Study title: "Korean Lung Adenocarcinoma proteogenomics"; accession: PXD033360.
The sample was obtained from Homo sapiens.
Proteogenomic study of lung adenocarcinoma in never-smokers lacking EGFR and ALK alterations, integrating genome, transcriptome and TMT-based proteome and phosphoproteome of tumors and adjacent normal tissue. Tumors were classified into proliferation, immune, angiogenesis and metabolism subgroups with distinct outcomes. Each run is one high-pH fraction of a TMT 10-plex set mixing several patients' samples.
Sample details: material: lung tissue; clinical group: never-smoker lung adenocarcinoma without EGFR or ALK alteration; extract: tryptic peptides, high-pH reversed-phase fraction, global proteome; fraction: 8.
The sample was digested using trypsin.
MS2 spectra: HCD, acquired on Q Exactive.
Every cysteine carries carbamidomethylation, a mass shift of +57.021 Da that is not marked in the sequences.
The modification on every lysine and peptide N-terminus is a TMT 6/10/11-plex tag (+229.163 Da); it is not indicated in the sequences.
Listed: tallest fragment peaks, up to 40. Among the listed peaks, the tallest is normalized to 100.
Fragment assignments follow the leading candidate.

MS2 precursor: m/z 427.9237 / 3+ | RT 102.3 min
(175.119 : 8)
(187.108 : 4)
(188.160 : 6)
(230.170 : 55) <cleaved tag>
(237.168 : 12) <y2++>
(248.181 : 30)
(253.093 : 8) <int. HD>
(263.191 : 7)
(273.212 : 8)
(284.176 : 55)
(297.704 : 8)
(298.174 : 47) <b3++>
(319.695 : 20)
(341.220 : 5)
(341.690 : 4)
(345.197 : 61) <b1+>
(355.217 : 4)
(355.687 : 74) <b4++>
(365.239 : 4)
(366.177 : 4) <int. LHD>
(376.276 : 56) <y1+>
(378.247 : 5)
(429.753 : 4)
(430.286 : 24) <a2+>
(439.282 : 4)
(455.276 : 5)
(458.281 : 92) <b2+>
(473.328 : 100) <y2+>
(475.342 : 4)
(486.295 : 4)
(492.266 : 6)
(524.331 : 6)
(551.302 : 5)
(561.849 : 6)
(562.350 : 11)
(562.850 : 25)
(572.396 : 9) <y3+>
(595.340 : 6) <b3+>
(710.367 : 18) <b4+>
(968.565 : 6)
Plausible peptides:
  DLHDVPK, almost certain, 99%
Mods: only the fixed ones | Chemical formula: C52[13C]8H98N12[15N]2O16 | Calculated mass: 1280.7494 Da | Backbone bonds with an ion: 6 of 6 | Species: Homo sapiens | Precursor neutral mass: 1280.749 Da | Order not shown by the fragments: none